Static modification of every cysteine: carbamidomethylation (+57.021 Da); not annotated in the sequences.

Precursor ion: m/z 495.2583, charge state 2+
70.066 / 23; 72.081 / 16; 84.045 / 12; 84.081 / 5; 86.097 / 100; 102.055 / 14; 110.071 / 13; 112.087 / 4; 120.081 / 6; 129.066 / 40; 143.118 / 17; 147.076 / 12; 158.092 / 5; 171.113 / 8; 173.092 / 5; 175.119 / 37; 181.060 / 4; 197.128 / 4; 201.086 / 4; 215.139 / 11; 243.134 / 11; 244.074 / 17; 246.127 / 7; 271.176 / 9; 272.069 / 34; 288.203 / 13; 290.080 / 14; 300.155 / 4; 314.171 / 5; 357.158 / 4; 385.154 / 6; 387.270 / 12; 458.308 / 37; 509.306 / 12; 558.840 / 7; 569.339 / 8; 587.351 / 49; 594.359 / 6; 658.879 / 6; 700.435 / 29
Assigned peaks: imm V (72.081), imm E-H2O (84.045), imm L/I (86.097), a1 (102.055), imm R-NH3 (112.087), int. AV-CO (143.118), y1-NH3 (158.092), int. AV (171.113), int. EA-CO (173.092), y1 (175.119), int. EA (201.086), int. IE-CO (215.139), int. IE (243.134), y2-NH3 (271.176), b2-H2O (272.069), y2 (288.203), b2 (290.080), int. EAV (300.155), int. IEA (314.171), b3-H2O (385.154), y3 (387.270), y4 (458.308), y5-H2O (569.339), y5 (587.351), y6 (700.435)
First choice: ECIEAVIR
Confidence: very high, 99%
Calculated monoisotopic mass: 988.5012 Da
Share of listed intensity explained: 74%
Cleavages seen: 6 of 7
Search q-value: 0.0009
Protein: Alanine aminotransferase 1 (Gpt, Q8QZR5)
Protein's organism: Mus musculus
Measured neutral mass: 988.502 Da
Residues whose order the peaks leave open: E1-C2

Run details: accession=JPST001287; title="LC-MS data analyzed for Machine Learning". This one is from Mus musculus. Sample conditions: strain: C57BL/6; material: liver; health: healthy adult male; extract: tryptic and Lys-C peptides; mix: light and heavy dimethyl-labelled liver digest 1:1. Cleavage enzyme: trypsin. Mass spectrometer used: Q Exactive.